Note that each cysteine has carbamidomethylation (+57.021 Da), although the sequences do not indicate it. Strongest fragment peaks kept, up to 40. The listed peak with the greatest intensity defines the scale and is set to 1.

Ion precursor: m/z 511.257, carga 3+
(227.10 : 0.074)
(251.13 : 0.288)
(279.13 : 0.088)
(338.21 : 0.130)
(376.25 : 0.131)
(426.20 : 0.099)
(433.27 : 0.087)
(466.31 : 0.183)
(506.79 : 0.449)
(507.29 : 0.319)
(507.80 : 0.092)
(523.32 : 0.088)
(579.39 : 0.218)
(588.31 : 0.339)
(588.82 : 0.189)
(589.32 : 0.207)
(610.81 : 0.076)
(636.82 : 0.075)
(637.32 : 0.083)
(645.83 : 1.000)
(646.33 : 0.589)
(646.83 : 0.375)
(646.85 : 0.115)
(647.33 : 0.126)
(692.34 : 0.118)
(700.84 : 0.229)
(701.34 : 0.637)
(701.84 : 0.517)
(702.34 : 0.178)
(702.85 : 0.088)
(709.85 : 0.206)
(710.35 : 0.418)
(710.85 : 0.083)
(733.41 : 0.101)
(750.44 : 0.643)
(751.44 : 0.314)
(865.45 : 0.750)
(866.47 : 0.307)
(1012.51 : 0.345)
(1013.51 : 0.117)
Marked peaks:
* 645.83 = y10++
* 865.45 = y7
* 750.44 = y6
* 506.79 = y8++
* 1012.51 = y8
* 588.31 = y9++
* 751.44 = y6 iso1
* 866.47 = y7 iso1
* 251.13 = y6+++
* 700.84 = y11-H2O++
* 579.39 = y4
* 709.85 = y11++
* 466.31 = y3
* 338.21 = y2
* 1013.51 = y8 iso1
* 733.41 = y6-NH3
* 433.27 = y7++
* 636.82 = y10-H2O++
Proposed peptide: LQDYFDGNLKRY, probability 99%
Calculated mass: 1530.7467 Da | Source protein: Protein disulfide-isomerase A3 (PDIA3, P30101) | Protein positions: 353-364 | Residues the ladder does not order: G7-N8, R11-Y12

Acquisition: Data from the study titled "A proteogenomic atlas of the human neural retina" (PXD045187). This one is from Homo sapiens. Sample conditions: material: neural retina; clinical group: healthy (no visual impairment). Proteins were subjected to digestion with chymotrypsin. The instrument used was timsTOF Pro 2. Fragment m/z values are accurate only to about 0.5.